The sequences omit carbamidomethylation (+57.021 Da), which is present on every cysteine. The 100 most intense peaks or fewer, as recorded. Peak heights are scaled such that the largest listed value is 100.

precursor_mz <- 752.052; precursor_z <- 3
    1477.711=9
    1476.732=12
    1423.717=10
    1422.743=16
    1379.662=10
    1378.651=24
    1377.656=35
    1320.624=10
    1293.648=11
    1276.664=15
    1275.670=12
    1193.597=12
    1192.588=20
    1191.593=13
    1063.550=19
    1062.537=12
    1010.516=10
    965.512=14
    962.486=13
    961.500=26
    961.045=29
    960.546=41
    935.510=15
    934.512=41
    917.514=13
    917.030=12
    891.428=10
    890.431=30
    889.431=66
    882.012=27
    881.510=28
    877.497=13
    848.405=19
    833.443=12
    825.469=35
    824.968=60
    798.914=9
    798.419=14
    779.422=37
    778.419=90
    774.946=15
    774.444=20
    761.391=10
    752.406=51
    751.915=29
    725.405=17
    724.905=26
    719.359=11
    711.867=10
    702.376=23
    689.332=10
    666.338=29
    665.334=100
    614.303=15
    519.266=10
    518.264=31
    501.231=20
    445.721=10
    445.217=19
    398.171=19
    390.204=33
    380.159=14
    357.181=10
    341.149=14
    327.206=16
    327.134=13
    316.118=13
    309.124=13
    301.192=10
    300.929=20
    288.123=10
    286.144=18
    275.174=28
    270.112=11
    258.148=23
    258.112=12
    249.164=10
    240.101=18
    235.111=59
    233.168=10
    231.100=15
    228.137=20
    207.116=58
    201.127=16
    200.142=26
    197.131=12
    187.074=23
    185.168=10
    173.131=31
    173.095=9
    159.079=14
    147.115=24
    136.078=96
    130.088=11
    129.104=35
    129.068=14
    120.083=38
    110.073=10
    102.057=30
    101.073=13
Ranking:
* YALSFHEITEEGVLFQDQK | 99%
Elemental formula: C103H152N24O33 | Source protein: Ribonuclease Z (rnz, A0AAW9K7B1) | Residues: 113-131 | Taxon: Carnobacterium maltaromaticum | Neutral mass: 2253.134 Da | Residues whose order the peaks leave open: Y1-A2, L3-H6
Fragment annotation: 101.073: imm(Q), 102.057: imm(E), 110.073: imm(H), 120.083: imm(F), 129.104: y(1)-H2O+, 130.088: y(1)-NH3+, 136.078: imm(Y), 147.115: y(1)+, 159.079: int(EG-CO), 173.131: int(LS-CO), 187.074: int(EG), 201.127: int(LS), 207.116: a(2)+, 231.100: int(TE), 235.111: b(2)+, 258.148: y(2)-NH3+, 275.174: y(2)+, 286.144: int(EGV), 316.118: int(EEG), 390.204: y(3)+, 501.231: y(4)-NH3+, 518.264: y(4)+, 519.266: y(4)+ isotope, 665.334: y(5)+, 666.338: y(5)+ isotope, 689.332: b(12)++, 719.359: b(6)+, 761.391: y(6)-NH3+, 778.419: y(6)+, 779.422: y(6)+ isotope, 848.405: b(7)+, 877.497: y(7)+, 934.512: y(8)+, 935.510: y(8)+ isotope, 1010.516: y(17)++, 1062.537: b(9)+, 1063.550: y(9)+, 1191.593: b(10)+, 1192.588: y(10)+, 1193.597: y(10)+ isotope, 1293.648: y(11)+, 1320.624: b(11)+, 1377.656: b(12)+, 1378.651: b(12)+ isotope, 1379.662: b(12)+ 2nd isotope, 1476.732: b(13)+

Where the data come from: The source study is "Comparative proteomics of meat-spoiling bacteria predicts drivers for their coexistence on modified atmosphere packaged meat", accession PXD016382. Recorded for this sample: material: bacterial cells; medium: meat simulation medium; time: exponential growth phase. Digested with trypsin. Recorded with HCD fragmentation (instrument: Q Exactive HF-X).